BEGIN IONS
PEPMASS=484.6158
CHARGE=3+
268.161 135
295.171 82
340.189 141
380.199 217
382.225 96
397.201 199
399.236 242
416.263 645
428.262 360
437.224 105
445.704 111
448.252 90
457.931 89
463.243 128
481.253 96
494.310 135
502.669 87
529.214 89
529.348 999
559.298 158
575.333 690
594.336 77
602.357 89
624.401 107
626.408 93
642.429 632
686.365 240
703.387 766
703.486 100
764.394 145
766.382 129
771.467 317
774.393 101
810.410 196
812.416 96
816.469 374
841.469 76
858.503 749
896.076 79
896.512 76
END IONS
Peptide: KNHTLSELLQLR
Estimated confidence: 99%
Lower-ranked matches: none in contention
Modifications: none; Formula: C63H110N20O19; Theoretical neutral mass: 1450.8256 Da; Mass error: -0.0 ppm; Backbone bonds with an ion: 7 of 11; Protein match: E3 ubiquitin-protein ligase TRIM47 (TRIM47, Q96LD4); Protein's organism: Homo sapiens; Order taken from the database: K1-H3, Q10-R12
Fragment annotation: y3 = 416.26, y4 = 529.35, y5 = 642.43, y6 = 771.47, y7 = 858.50, b3 = 380.20, b4 = 481.25, b5 = 594.34, b7 = 810.41, y3-NH3 = 399.24, y7-NH3 = 841.47, b4-H2O = 463.24, b7-NH3^2 = 397.20

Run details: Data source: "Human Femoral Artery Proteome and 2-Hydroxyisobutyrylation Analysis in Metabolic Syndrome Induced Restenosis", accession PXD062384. The sample was prepared from Homo sapiens. The study examines how metabolic syndrome relates to restenosis after stenting in peripheral arterial disease, profiling the proteome and lysine 2-hydroxyisobutyrylation (Khib) in human femoral artery tissue. Whole-proteome and Khib-modified peptide analyses were performed on restenotic vessels from patients with and without metabolic syndrome. Proteins were proteolysed with trypsin. Acquisition instrument: timsTOF Pro. Note that fragments of known charge are reported as if singly charged.